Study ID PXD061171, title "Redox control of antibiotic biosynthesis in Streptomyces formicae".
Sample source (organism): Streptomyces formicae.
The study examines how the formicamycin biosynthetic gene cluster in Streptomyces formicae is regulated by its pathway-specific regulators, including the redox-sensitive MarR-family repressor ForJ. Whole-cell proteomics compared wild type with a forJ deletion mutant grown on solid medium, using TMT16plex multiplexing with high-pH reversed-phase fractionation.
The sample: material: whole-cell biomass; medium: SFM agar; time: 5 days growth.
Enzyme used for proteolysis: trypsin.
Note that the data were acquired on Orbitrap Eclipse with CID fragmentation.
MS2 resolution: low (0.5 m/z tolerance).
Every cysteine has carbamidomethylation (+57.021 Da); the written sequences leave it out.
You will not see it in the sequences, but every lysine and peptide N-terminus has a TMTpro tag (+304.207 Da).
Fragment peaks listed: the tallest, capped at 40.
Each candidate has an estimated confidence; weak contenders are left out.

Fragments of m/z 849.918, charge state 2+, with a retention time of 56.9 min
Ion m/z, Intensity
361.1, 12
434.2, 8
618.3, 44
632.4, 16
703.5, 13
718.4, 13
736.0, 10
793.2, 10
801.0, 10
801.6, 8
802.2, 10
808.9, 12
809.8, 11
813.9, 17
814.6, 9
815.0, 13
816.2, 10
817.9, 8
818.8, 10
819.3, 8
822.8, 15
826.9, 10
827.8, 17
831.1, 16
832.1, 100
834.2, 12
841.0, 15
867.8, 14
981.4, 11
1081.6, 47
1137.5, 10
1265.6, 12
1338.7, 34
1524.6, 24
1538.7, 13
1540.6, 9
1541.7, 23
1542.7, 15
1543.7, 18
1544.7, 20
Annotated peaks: y3 at 361.1 | y6 at 618.3 | y8 at 834.2 | y9 at 981.4 | y11 at 1137.5 | y12 at 1265.6 | b1 at 434.2 | b4 at 718.4 | b7 at 1081.6 | b10 at 1338.7 | b12 at 1524.6 | p-H2O++ at 841.0
Best candidate: EQGVFTDAADADR - almost certain, 99%
Modified residues: only the fixed ones; Calculated monoisotopic mass: 1697.8181 Da; Bonds covered: 7 of 12; Protein's organism: Streptomyces formicae; Precursor neutral mass: 1697.821 Da; Residues whose order the peaks leave open: G3-V4, T6-D7, A8-D10, A11-D12